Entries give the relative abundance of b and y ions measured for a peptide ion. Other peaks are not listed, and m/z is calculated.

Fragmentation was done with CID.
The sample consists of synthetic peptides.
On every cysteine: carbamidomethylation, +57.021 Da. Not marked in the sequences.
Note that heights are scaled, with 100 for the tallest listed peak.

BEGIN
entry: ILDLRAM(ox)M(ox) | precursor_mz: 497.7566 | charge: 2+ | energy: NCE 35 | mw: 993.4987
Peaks
166.053:4 [y1]
227.175:24 [b2]
313.089:5 [y2]
342.202:11 [b3]
384.126:10 [y3]
384.673:3 [y6 2+]
415.234:2 [b7 2+]
441.215:9 [y7 2+]
455.286:4 [b4]
540.227:10 [y4]
611.388:9 [b5]
653.311:13 [y5]
682.425:5 [b6]
768.338:100 [y6]
829.460:12 [b7]
881.422:7 [y7]
END

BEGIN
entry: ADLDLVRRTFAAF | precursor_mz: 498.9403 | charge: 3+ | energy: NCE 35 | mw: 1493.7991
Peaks
166.086:6 [y1]
187.071:2 [b2]
237.123:1 [y2]
540.819:2 [y9 2+]
598.333:6 [y10 2+]
629.849:6 [b11 2+]
654.875:22 [y11 2+]
665.367:100 [b12 2+]
712.378:9 [y6]
END

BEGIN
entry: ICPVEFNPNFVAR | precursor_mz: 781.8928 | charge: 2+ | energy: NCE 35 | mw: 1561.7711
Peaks
246.156:1 [y2]
274.122:7 [b2]
345.224:2 [y3]
470.243:2 [b4]
492.293:1 [y4]
599.286:4 [b5]
645.336:100 [y11 2+]
703.389:13 [y6]
725.351:7 [y12 2+]
746.354:7 [b6]
817.432:9 [y7]
860.397:6 [b7]
964.500:10 [y8]
1093.542:8 [y9]
1218.561:1 [b10]
1289.664:30 [y11]
END

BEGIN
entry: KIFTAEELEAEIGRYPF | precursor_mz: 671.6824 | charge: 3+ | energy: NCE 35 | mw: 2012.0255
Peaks
263.139:12 [y2]
376.708:3 [y6 2+]
426.202:6 [y3]
476.748:1 [y8 2+]
531.279:2 [b9 2+]
566.798:3 [b10 2+]
582.303:4 [y4]
631.319:6 [b11 2+]
639.325:23 [y5]
662.333:2 [y11 2+]
687.861:11 [b12 2+]
690.382:1 [b6]
716.372:4 [b13 2+]
752.409:7 [y6]
794.422:29 [b14 2+]
819.425:1 [b7]
875.954:100 [b15 2+]
881.452:3 [y7]
924.481:2 [b16 2+]
952.489:1 [y8]
1061.551:2 [b9]
1261.631:3 [b11]
END

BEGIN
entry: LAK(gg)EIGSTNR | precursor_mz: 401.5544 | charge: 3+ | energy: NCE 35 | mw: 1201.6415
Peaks
185.128:9 [b2]
239.124:5 [y4 2+]
267.635:5 [y5 2+]
278.658:4 [b4 2+]
289.162:4 [y2]
324.177:7 [y6 2+]
335.200:26 [b5 2+]
363.711:13 [b6 2+]
390.210:100 [y3]
407.227:1 [b7 2+]
427.266:2 [b3]
457.751:3 [b8 2+]
477.242:14 [y4]
509.767:22 [y8 2+]
534.263:29 [y5]
545.286:12 [y9 2+]
556.309:12 [b4]
647.347:1 [y6]
669.393:10 [b5]
726.414:2 [b6]
END

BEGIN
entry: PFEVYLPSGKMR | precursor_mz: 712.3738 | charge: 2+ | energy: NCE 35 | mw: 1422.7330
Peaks
245.128:9 [b2]
306.159:1 [y2]
374.171:28 [b3]
473.239:18 [b4]
476.258:2 [y8 2+]
525.792:2 [y9 2+]
559.798:2 [b10 2+]
578.308:3 [y5]
590.313:17 [y10 2+]
625.318:6 [b11 2+]
636.303:17 [b5]
663.847:8 [y11 2+]
675.361:100 [y6]
749.387:22 [b6]
788.445:33 [y7]
846.440:9 [b7]
951.508:54 [y8]
1050.576:17 [y9]
1118.588:5 [b10]
1179.619:14 [y10]
1249.629:4 [b11]
END

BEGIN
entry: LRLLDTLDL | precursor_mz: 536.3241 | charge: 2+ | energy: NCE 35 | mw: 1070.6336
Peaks
247.129:28 [y2]
270.192:4 [b2]
356.721:1 [b6 2+]
360.213:4 [y3]
383.277:2 [b3]
413.263:8 [b7 2+]
461.261:16 [y4]
470.777:100 [b8 2+]
479.782:17 [y8 2+]
496.361:18 [b4]
576.288:7 [y5]
611.388:14 [b5]
689.372:5 [y6]
712.435:12 [b6]
802.456:7 [y7]
825.519:74 [b7]
940.546:44 [b8]
958.557:2 [y8]
END

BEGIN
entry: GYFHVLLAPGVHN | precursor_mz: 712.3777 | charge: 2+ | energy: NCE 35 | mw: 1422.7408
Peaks
270.120:9 [y2]
369.188:2 [y3]
426.210:3 [y4]
505.219:14 [b4]
523.262:100 [y5]
528.801:13 [y10 2+]
577.821:9 [b11 2+]
594.299:49 [y6]
602.335:12 [y11 2+]
604.288:51 [b5]
646.351:42 [b12 2+]
683.867:10 [y12 2+]
717.372:6 [b6]
820.468:60 [y8]
830.456:50 [b7]
901.493:70 [b8]
919.536:18 [y9]
998.546:2 [b9]
1055.567:1 [b10]
1056.595:6 [y10]
1154.636:14 [b11]
1291.695:6 [b12]
END

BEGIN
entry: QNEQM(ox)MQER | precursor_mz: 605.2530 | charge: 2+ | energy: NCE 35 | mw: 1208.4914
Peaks
175.119:14 [y1]
304.162:64 [y2]
372.151:21 [b3]
419.681:29 [y6 2+]
432.220:100 [y3]
484.202:29 [y7 2+]
541.224:21 [y8 2+]
563.261:86 [y4]
710.296:100 [y5]
778.286:7 [b6]
838.355:50 [y6]
967.397:36 [y7]
1035.387:7 [b8]
END

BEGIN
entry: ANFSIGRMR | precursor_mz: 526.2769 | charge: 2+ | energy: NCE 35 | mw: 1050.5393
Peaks
175.119:43 [y1]
186.087:51 [b2]
260.145:19 [y4 2+]
306.159:38 [y2]
316.687:22 [y5 2+]
333.156:35 [b3]
360.203:35 [y6 2+]
373.701:5 [b7 2+]
420.188:35 [b4]
433.737:100 [y7 2+]
439.221:11 [b8 2+]
490.758:46 [y8 2+]
519.282:57 [y4]
533.272:3 [b5]
590.293:5 [b6]
632.366:27 [y5]
719.398:46 [y6]
746.394:62 [b7]
866.466:11 [y7]
877.435:76 [b8]
END

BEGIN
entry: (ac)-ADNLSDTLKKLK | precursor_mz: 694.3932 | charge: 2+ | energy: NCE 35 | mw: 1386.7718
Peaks
229.082:2 [b2]
260.197:10 [y2]
343.125:27 [b3]
388.292:14 [y3]
456.209:23 [b4]
500.751:1 [b9 2+]
516.387:11 [y4]
523.334:9 [y9 2+]
543.241:7 [b5]
564.798:5 [b10 2+]
580.356:100 [y10 2+]
621.340:22 [b11 2+]
629.471:32 [y5]
637.869:62 [y11 2+]
658.268:4 [b6]
730.519:31 [y6]
759.316:9 [b7]
845.545:19 [y7]
872.400:1 [b8]
932.578:59 [y8]
1045.662:11 [y9]
1128.589:20 [b10]
1159.704:2 [y10]
1241.674:15 [b11]
END

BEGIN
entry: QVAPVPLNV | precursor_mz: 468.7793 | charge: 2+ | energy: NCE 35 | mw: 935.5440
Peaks
228.134:2 [b2]
232.129:14 [y2]
299.171:5 [b3]
396.224:5 [b4]
442.266:88 [y4]
495.293:100 [b5]
592.345:1 [b6]
638.387:6 [y6]
705.429:23 [b7]
709.424:2 [y7]
819.472:12 [b8]
END